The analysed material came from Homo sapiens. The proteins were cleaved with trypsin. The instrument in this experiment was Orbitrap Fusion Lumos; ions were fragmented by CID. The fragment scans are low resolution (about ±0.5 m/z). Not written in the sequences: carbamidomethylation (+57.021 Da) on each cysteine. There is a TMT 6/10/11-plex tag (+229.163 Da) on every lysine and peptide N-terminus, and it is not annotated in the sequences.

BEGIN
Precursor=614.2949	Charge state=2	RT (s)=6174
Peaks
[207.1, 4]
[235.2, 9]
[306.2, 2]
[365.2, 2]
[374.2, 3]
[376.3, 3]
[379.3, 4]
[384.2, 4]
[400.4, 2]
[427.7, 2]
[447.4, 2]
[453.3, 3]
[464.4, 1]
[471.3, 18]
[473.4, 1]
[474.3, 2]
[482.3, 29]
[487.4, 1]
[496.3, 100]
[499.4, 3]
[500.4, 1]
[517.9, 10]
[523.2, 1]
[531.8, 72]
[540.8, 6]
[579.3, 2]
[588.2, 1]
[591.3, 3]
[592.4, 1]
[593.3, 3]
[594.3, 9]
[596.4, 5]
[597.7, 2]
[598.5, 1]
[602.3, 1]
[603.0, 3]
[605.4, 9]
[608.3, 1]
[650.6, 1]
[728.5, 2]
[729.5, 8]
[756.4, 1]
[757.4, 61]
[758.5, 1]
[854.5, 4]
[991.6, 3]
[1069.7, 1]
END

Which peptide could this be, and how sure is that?
GCFYPHAF
Estimated confidence: 99%

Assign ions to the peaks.
374.2 → y3
453.3 → y4-H2O
471.3 → y4
496.3 → b6++
531.8 → b7++
594.3 → b3
605.4 → precursor-H2O++
757.4 → b4
758.5 → b4 iso1
854.5 → b5
991.6 → b6

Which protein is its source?
Polyribonucleotide 5'-hydroxyl-kinase Clp1 (CLP1, Q92989), residues 310 to 317.

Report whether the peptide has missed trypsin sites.
No, none.

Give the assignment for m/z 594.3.
Identity of m/z 594.3: b3 - the first 3 residues (GCF), charge 1+.

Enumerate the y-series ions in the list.
y3 and y4.